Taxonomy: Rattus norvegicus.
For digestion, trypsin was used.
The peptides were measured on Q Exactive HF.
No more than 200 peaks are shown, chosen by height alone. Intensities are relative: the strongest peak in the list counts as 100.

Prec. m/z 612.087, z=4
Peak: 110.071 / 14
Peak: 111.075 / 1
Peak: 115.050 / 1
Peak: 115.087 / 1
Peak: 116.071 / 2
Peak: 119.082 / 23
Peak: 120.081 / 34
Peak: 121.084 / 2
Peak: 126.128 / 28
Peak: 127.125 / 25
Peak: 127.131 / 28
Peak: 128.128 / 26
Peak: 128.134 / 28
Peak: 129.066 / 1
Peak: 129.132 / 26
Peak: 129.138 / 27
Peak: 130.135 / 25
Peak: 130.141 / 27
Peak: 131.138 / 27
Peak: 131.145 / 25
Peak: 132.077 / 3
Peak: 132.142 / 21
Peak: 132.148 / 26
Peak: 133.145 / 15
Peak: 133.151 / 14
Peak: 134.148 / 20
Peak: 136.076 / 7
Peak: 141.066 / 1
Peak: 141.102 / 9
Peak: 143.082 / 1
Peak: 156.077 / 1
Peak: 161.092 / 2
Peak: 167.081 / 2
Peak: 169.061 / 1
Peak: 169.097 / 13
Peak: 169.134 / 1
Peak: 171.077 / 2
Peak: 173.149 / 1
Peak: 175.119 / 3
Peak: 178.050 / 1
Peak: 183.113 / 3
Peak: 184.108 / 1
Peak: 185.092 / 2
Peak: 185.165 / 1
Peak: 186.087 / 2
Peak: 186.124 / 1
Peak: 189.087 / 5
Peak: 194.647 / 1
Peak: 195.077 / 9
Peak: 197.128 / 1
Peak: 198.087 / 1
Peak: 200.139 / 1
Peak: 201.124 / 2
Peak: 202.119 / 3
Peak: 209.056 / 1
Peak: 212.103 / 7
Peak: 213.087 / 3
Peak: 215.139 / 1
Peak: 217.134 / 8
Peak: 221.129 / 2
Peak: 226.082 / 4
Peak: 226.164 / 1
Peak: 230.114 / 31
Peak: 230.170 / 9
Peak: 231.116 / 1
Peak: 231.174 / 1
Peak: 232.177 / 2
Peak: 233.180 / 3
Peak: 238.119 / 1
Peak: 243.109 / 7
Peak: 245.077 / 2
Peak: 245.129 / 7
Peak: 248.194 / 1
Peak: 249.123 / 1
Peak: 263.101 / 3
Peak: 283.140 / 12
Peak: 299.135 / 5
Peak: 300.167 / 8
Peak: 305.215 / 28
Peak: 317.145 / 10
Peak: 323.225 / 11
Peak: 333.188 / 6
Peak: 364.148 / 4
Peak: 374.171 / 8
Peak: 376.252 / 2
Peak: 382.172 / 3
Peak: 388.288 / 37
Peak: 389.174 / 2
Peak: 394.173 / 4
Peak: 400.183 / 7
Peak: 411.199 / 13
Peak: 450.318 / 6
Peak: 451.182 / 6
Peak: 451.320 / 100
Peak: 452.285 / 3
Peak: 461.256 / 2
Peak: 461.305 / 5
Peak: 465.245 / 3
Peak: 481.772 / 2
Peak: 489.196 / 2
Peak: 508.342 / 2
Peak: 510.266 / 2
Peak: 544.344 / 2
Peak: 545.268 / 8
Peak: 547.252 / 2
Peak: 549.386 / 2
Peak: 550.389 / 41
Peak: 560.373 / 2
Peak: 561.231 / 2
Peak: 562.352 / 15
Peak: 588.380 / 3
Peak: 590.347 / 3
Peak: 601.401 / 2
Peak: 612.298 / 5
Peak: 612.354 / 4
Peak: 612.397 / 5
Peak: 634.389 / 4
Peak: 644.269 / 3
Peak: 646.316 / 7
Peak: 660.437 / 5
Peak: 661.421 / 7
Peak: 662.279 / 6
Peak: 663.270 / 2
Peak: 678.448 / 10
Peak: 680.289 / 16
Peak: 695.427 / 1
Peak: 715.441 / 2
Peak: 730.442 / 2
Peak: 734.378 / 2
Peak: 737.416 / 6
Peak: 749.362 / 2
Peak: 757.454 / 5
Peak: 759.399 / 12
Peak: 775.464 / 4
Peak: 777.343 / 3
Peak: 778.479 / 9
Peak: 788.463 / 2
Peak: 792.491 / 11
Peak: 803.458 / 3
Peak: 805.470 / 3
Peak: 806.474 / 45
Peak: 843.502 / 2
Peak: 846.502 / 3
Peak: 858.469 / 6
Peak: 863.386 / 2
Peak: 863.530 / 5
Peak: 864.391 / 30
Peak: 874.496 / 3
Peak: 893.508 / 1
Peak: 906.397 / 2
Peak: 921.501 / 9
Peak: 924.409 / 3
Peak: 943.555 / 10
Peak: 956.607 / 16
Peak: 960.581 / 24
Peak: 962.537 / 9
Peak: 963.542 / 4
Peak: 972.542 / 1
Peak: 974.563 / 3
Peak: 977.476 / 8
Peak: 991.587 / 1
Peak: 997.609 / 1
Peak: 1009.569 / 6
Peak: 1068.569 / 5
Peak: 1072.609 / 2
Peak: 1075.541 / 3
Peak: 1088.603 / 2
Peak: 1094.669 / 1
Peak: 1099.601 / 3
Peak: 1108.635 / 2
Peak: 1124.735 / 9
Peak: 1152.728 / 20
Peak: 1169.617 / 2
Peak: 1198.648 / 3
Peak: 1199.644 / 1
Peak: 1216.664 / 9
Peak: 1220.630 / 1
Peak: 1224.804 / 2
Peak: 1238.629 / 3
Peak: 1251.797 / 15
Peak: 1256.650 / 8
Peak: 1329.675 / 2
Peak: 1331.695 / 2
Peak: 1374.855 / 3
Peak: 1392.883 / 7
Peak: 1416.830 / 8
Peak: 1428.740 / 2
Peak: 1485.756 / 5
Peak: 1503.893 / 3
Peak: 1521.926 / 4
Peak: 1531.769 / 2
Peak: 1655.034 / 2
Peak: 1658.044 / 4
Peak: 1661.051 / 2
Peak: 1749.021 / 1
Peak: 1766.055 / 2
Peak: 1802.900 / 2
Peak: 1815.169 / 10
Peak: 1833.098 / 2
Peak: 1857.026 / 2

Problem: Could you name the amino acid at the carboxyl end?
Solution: That is lysine (K).

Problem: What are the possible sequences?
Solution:
1. TQSTFDPFEK(+304.21)PANQVK(+304.21)	0.99

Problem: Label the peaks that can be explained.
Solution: y1 451.320; int PFEK(+304.21) 806.474; y2 550.389; immonium F 120.081; b2 230.114; reporter ion 126.128; whole tag 305.215; reporter ion 128.134; reporter ion 127.131; reporter ion 129.138; reporter ion 131.138; reporter ion 130.141; reporter ion 129.132; reporter ion 132.148; reporter ion 128.128; reporter ion 127.125; reporter ion 131.145; reporter ion 130.135; y6 960.581; reporter ion 132.142; reporter ion 134.148; b6 680.289; reporter ion 133.145; reporter ion 133.151; int PANQ 411.199; int PAN 283.140; y4 792.491; y3 678.448; b3 317.145; y6-NH3 943.555; int PFE 374.171; y7 1392.883; y3-NH3 661.421; b4-H2O 400.183; b2-H2O 212.103; int STFD 451.182; b6-H2O 662.279; y3-H2O 660.437; y5 863.530; b3-H2O 299.135; b10 1485.756; y4-NH3 775.464; y8 1521.926; int TFD 364.148; y5-NH3 846.502; b8 924.409; b7 777.343; y14-H2O++ 1099.601; b2-NH3 213.087; int PFEK(+304.21)PA 974.563; a2 202.119; int K(+304.21)PA 601.401; int K(+304.21)PAN 715.441; y10 1766.055; b5-H2O 547.252; int DPFE 489.196; int PANQV 510.266; int EK(+304.21)PA 730.442; immonium F isotope 121.084; b10-H2O++ 734.378; b8-H2O 906.397; b2 isotope 231.116; y10-NH3 1749.021; y1++ 226.164